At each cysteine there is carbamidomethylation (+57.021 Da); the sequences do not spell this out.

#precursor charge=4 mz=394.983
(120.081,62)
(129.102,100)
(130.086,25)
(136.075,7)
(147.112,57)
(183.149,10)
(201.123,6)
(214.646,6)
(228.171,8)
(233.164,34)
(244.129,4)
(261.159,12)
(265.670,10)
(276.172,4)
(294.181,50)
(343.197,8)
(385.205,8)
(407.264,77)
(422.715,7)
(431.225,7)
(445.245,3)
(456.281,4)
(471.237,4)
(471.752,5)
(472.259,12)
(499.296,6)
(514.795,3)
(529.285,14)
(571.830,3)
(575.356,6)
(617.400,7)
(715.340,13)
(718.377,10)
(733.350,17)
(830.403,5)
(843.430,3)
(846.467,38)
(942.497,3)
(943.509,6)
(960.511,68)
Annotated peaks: y1 = 147.112, y2 = 294.181, y3 = 407.264, y5 = 617.400, b2 = 228.171, b3 = 343.197, b4 = 456.281, b6 = 718.377, b7 = 846.467, b8 = 960.511, b9++ = 529.285, y1-H2O = 129.102, y1-NH3 = 130.086, y2-H2O = 276.172, b8-H2O = 942.497, b8-H2O++ = 471.752, internal-LF-CO = 233.164, internal-KD = 244.129, internal-LF = 261.159, F immonium = 120.081
Top candidate: VKDLFDKNPLLFK
Posterior probability: 0.99
Mods: none | Intensity explained: 81% | Bonds covered: 10 of 12 | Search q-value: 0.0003 | Organism: Flavobacterium johnsoniae

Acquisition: The specimen is from Flavobacterium johnsoniae. The proteins underwent trypsin digestion. Spectra were acquired on Q Exactive Plus. Multiply charged fragments may be listed at their singly charged m/z, since the data were charge-deconvoluted.